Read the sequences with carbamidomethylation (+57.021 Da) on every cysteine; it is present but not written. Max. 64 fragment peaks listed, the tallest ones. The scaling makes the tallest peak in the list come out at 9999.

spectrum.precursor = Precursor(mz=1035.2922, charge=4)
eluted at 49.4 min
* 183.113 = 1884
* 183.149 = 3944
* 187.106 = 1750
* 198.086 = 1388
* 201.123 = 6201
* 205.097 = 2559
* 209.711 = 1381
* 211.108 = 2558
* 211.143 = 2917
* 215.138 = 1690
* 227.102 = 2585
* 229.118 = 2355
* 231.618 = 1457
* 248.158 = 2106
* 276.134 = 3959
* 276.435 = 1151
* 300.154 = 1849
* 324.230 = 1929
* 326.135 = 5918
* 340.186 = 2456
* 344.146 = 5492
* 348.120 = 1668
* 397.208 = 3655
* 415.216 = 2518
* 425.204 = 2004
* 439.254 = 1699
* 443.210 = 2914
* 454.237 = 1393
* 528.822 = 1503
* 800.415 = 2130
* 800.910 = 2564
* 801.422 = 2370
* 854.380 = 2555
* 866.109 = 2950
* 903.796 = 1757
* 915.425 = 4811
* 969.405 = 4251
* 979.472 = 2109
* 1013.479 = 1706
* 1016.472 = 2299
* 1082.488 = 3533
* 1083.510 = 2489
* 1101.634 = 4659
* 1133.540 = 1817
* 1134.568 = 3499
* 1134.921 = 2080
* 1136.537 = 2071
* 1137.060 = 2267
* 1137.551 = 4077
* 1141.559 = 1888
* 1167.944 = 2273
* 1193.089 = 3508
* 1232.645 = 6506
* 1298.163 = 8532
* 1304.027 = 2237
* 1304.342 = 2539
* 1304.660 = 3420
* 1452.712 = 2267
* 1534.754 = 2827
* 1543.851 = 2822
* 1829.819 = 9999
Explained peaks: 183.149 -> LP-CO internal | 201.123 -> a2 | 211.108 -> b2-H2O | 211.143 -> LP internal | 215.138 -> TI internal | 229.118 -> b2 | 248.158 -> y2 | 324.230 -> ILP internal | 326.135 -> b3-H2O | 344.146 -> b3 | 415.216 -> a4 | 425.204 -> b4-H2O | 443.210 -> b4 | 915.425 -> y15++ | 979.472 -> y16++ | 1136.537 -> y19++ | 1193.089 -> y20++ | 1232.645 -> y34+++ | 1298.163 -> y22++ | 1304.027 -> y36+++ | 1543.851 -> b16 | 1829.819 -> y15
First choice: EVDVPVVGGHAGVTILPLLSQVKPPCSFTQEETEYLTK (0.60) or other (0.40)
Neutral mass: 4137.140 Da

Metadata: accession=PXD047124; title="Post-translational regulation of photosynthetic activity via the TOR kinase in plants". The biological material was derived from Nicotiana benthamiana. Conditions of this sample: material: leaf; treatment: biotin labelling; time: 30 min; extract: streptavidin enrichment of biotinylated proteins. Cleavage enzyme: trypsin. For these measurements the instrument was Q Exactive and fragmentation was done by HCD.